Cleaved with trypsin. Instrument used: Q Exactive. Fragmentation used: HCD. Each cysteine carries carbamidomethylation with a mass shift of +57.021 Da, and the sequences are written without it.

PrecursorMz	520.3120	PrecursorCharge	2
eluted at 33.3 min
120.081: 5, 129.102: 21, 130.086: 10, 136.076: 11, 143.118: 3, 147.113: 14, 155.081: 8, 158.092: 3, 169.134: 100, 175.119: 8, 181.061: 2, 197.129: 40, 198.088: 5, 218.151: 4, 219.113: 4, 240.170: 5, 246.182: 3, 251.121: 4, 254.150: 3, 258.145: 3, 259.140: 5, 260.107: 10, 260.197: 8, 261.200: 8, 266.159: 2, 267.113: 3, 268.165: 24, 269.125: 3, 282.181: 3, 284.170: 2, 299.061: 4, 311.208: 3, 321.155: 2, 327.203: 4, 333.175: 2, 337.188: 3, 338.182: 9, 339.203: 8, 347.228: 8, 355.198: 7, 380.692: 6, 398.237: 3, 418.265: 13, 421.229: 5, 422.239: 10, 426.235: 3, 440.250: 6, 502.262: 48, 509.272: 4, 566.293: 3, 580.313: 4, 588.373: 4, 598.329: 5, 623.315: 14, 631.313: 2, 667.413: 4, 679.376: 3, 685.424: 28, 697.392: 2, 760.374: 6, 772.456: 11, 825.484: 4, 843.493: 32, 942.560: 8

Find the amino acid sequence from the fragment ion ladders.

The uncharged mass of the precursor at m/z 520.3120 (2+) is 1038.609 Da.

y ladder, starting at 19.018 for water plus a proton, read from the C-terminus:
y1 147.113: +128.095 = K
y2 246.182: +99.069 = V
y3 347.228: +101.046 = T
y4 418.265: +71.037 = A
y6 588.373: +170.108 = a gap that could be A + V, or G + L/I
y7 685.424: +97.051 = P
y8 772.456: +87.032 = S
y9 843.493: +71.037 = A
y10 942.560: +99.067 = V
From the final y ion to the full peptide (MH+): 97.06 = P

b series from the N-terminal end, starting value H+ (1.007):
b2 197.129: +196.122 = a gap that could be P + V
b3 268.165: +71.036 = A
b4 355.198: +87.033 = S
b6 509.272: +154.074 = a gap that could be G + P

The complement of y 588.373 lies 57.02 from b 509.272: G
The complement of y 418.265 lies 113.09 from b 509.272: L/I

Match: PVASPGIATVK, calculated mass 1038.607 Da. Telling L from I takes more than these masses.

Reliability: 99%
Annotation:
ion	m/z
y1	147.113
y2	246.182
y3	347.228
y4	418.265
y6	588.373
y7	685.424
y8	772.456
y9	843.493
y10	942.560
b2	197.129
b3	268.165
b4	355.198
b6	509.272
y1-H2O	129.102
y1-NH3	130.086
y7-H2O	667.413
y9-H2O	825.484
b4-H2O	337.188
a2	169.134
a3	240.170
a4	327.203
int PG	155.081
int VAS	258.145
int PGIA	339.203
int PGIAT	440.250